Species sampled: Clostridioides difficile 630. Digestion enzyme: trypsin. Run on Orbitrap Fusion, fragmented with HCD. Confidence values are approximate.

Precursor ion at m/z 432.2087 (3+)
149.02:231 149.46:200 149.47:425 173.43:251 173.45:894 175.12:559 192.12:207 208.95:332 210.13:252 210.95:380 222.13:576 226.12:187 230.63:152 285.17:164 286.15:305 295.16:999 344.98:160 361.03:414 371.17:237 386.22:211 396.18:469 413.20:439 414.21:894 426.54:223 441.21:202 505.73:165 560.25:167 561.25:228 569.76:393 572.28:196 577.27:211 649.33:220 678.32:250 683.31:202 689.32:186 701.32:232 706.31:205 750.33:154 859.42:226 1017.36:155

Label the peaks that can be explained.
y1 +R: 175.12
y3(2+) +RE: 230.63
y4(2+) +E: 295.16
y6(2+) +YE: 441.21
y7(2+) +E: 505.73
y8(2+) +Q: 569.76
b2 +RQ: 285.17
b3 +E: 414.21
b4 +Y: 577.27
b5 +E: 706.31
y2-18: 286.15
y4-17: 572.28
y5-17: 701.32
y8-17(2+): 561.25
b4-17: 560.25
a3: 386.22
a5: 678.32
prec-17(3+): 426.54

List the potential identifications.
RQEYEERER
Reliability: firm

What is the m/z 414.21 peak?
m/z 414.21 represents b3, namely the first 3 residues (RQE), charge 1+.

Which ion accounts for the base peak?
The ion at m/z 295.16 is y4(2+), corresponding to the last 4 residues (ERER), charge 2+.

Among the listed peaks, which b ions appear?
b2, b3, b4 and b5.

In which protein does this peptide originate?
DNA polymerase III subunit alpha (dnaE, Q180P3), residues 945 to 953.